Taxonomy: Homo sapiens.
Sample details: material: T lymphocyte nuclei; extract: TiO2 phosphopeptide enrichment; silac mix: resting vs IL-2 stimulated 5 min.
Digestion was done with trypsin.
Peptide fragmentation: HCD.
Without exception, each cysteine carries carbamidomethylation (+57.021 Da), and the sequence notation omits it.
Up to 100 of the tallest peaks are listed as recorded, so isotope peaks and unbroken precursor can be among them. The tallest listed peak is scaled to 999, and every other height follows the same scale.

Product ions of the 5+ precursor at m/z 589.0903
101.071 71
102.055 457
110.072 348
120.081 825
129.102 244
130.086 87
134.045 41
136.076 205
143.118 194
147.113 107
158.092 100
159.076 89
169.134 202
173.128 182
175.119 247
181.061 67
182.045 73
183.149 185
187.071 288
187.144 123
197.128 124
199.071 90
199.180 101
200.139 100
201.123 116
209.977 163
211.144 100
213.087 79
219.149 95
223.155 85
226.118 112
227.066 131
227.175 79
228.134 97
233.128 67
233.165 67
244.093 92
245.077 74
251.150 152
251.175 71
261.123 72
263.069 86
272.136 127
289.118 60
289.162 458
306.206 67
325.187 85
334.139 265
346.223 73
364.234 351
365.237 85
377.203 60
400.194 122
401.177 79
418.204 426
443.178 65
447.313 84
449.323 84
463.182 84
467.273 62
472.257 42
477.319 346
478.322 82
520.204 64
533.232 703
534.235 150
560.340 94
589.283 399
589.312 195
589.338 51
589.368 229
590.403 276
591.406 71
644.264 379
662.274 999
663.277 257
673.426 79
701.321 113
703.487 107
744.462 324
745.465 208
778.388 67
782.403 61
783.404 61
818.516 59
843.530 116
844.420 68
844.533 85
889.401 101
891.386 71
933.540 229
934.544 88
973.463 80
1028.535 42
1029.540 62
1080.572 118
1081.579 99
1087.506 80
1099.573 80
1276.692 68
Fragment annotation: 102.06 -> Imm-E; 110.07 -> Imm-H; 136.08 -> Imm-Y; 158.09 -> y1-NH3+; 159.08 -> int. GE-CO; 169.13 -> int. PV-CO; 175.12 -> y1+; 187.07 -> int. GE; 197.13 -> int. PV; 199.18 -> a2+; 223.16 -> int. LH-CO; 227.07 -> int. ED-H2O; 227.18 -> b2+; 228.13 -> int. GGI; 233.13 -> int. PY-CO; 244.09 -> int. EN; 245.08 -> int. ED; 251.15 -> int. LH; 261.12 -> int. PY; 263.07 -> int. DM(ox); 272.14 -> y2-NH3+; 289.16 -> y2+; 346.22 -> b3-H2O+; 364.23 -> b3+; 365.24 -> b3+ isotope; 400.19 -> y3-H2O+; 401.18 -> y3-NH3+; 418.20 -> y3+; 449.32 -> a4+; 463.18 -> int. PYSD; 467.27 -> b8++; 472.26 -> int. M(ox)PVK; 477.32 -> b4+; 478.32 -> b4+ isotope; 520.20 -> int. PYSDG; 533.23 -> y4+; 534.24 -> y4+ isotope; 644.26 -> y5-H2O+; 662.27 -> y5+; 663.28 -> y5+ isotope; 703.49 -> b6+; 818.52 -> b7+; 889.40 -> y8+; 933.54 -> b8+; 934.54 -> b8+ isotope; 1080.57 -> b9+; 1081.58 -> b9+ isotope; 1276.69 -> b11+
Peptide: LLHLLLDDM(ox)PVKPYSDGEGGIEDENR
Assignment confidence: very high, 99%
Competing matches: nothing close
PTMs: oxidation on M9
Formula: C127H201N33O45S
Theoretical neutral mass: 2940.4175 Da
Error: -0.8 ppm
Organism: Homo sapiens